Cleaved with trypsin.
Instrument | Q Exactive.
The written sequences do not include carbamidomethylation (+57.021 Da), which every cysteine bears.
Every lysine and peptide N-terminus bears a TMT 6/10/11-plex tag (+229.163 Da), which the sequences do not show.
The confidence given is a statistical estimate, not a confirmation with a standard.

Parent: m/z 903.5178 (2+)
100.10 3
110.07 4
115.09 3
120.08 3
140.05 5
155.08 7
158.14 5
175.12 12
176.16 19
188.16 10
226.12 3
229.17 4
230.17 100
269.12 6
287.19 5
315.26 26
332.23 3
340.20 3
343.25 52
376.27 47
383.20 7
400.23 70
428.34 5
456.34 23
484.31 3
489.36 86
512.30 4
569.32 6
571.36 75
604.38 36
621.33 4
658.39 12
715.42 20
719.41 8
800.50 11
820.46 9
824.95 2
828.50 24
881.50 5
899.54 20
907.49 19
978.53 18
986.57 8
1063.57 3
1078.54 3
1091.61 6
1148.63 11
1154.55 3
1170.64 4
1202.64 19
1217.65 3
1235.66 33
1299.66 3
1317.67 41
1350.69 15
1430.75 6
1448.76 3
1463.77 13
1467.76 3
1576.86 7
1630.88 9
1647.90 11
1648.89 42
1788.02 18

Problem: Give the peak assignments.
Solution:
230.17  tag ion
315.26  a1
343.25  b1
376.27  y1
428.34  a2
456.34  b2
489.36  y2
571.36  b3
604.38  y3
658.39  b4
715.42  b5
719.41  y4
800.50  a6
820.46  y5
828.50  b6
899.54  b7
907.49  y6
978.53  y7
986.57  b8
1091.61  y8
1148.63  y9
1202.64  b10
1217.65  y10-H2O
1235.66  y10
1299.66  b11-H2O
1317.67  b11
1350.69  y11
1430.75  b12
1463.77  y12

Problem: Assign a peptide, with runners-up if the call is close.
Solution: LLDSGLASTDDIK (confident, 99%)

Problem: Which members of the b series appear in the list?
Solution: b1, b2, b3, b4, b5, b6, b7, b8, b10, b11 and b12.

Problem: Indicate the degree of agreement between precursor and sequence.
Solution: The error is +1.2 ppm relative to the theoretical m/z of 903.5167.